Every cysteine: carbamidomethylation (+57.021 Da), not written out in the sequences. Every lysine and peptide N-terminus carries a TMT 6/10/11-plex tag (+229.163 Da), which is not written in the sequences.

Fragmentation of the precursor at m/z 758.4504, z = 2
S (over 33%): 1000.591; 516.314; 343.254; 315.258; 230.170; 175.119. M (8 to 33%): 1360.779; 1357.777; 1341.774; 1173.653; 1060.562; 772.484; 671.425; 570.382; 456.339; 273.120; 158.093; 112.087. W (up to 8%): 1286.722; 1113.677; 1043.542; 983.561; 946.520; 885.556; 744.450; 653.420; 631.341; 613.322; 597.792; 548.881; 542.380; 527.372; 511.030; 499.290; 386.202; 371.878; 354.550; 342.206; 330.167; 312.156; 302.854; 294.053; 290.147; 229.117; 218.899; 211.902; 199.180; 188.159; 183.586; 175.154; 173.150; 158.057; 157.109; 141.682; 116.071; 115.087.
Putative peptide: ILNTTLDLLDR
Chance of being right: 99%
Close rivals: -
Modifications: only the fixed ones | Molecular formula: C64[13C]4H119N16[15N]O21 | Monoisotopic mass: 1514.8871 Da | Precursor error: -0.6 ppm | Explained intensity: 88% | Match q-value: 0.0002 | Protein: Isochorismatase domain-containing protein 2 (ISOC2, Q96AB3) | Position in protein: 115-125
Annotated peaks: 112.087 is imm. R-17; 157.109 is y1-18; 158.093 is y1-17; 175.119 is y1; 229.117 is int LD; 230.170 is cleaved tag; 273.120 is y2-17; 290.147 is y2; 312.156 is int TLD-18; 315.258 is a1; 330.167 is int TLD; 343.254 is b1; 386.202 is y3-17; 456.339 is b2; 499.290 is y4-17; 516.314 is y4; 542.380 is a3; 570.382 is b3; 613.322 is y5-18; 631.341 is y5; 653.420 is b4-18; 671.425 is b4; 772.484 is b5; 885.556 is b6; 946.520 is y8; 983.561 is b7-17; 1000.591 is b7; 1043.542 is y9-17; 1060.562 is y9; 1113.677 is b8; 1173.653 is y10; 1341.774 is b10

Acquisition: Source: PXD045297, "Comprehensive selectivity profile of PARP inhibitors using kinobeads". Taxon: Homo sapiens. Sample conditions: material: lysate mix of HEK293, K-562, HepG2 cells and placenta; method: kinobeads pull-down, TMT labelled. The sample was digested using trypsin.